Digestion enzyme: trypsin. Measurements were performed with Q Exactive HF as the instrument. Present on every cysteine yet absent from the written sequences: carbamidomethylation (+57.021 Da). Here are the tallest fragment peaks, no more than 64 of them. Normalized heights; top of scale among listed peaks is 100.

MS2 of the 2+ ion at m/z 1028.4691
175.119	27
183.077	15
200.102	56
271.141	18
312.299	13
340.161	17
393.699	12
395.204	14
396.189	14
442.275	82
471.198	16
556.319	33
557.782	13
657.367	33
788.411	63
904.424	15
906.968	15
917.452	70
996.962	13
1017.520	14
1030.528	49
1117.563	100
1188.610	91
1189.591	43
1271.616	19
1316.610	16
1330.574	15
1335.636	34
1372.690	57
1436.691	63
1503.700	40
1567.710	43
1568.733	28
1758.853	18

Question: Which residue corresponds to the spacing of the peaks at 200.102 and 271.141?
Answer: They sit 71.039 apart, and that matches alanine (A) (residue mass 71.037).

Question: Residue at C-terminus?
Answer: R, that is, arginine.

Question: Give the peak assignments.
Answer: 1117.563 = y10+; 1188.610 = y11+; 442.275 = y4+; 917.452 = y8+; 788.411 = y7+; 1436.691 = y13+; 1372.690 = y13-CH4SO+; 200.102 = b2+; 1030.528 = y9+; 1567.710 = y14+; 1335.636 = y12+; 556.319 = y5+; 657.367 = y6+; 175.119 = y1+; 271.141 = b3+; 340.161 = b4-H2O+; 471.198 = b5-H2O+; 183.077 = b2-NH3+

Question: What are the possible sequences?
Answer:
  AQASMMTM[Oxidation]ASLEMTNPAVR [0.99]

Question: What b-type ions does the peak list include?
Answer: b2 and b3.

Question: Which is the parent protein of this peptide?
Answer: Spore coat protein (BATR1942_02180, A0ABM5LUP9), residues 107 to 125.

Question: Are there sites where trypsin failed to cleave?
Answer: No missed sites.

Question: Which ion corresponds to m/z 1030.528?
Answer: It is y9+ at m/z 1030.528: the last 9 residues (LEMTNPAVR), charge 1+.